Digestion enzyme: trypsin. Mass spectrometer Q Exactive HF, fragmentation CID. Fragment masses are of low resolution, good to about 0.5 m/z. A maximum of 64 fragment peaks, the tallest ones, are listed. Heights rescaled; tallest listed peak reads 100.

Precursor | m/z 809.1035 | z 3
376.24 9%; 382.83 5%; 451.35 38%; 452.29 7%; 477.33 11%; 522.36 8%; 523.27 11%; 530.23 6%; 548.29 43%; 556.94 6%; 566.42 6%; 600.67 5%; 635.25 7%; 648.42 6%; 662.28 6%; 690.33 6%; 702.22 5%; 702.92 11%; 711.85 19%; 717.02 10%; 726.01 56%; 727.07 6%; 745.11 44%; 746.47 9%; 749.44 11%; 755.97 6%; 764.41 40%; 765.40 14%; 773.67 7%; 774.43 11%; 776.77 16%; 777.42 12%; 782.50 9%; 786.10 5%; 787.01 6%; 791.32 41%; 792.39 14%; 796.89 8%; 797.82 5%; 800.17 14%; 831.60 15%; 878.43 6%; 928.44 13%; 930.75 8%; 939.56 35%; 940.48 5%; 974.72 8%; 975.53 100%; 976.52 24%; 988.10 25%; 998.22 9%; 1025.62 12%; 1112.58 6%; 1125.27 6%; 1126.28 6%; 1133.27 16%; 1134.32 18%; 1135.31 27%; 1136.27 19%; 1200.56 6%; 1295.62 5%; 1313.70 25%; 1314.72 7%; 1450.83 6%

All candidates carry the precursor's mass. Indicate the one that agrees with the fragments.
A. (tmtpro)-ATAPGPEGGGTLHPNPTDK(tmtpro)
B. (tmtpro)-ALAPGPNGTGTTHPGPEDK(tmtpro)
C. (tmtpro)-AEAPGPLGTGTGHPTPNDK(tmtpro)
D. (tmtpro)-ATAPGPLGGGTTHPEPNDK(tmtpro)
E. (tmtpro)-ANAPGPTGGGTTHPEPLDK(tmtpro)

A
The matched b and y ions number 25 for A, 7 for B, 17 for C, 13 for D and 7 for E.

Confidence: confident
Explained peaks: 975.53: y6, 726.01: b13^2, 548.29: b3, 764.41: y4, 451.35: y1, 939.56: y16^2, 1313.70: b12, 988.10: b18^2, 976.52: y6 M+1, 711.85: y11-H2O^2, 831.60: b15^2, 765.40: y4 M+1, 928.44: b7, 1025.62: y18^2, 749.44: y12^2, 774.43: b14^2, 477.33: b2, 717.02: b13-H2O^2, 376.24: b1, 746.47: y4-H2O, 452.29: y1 M+1, 1314.72: b12 M+1, 1450.83: b13, 556.94: y7^2, 566.42: y2, 648.42: b12-H2O^2, 530.23: b3-H2O, 1200.56: b11, 878.43: y5, 1112.58: y7, 1295.62: b12-H2O, 382.83: y4^2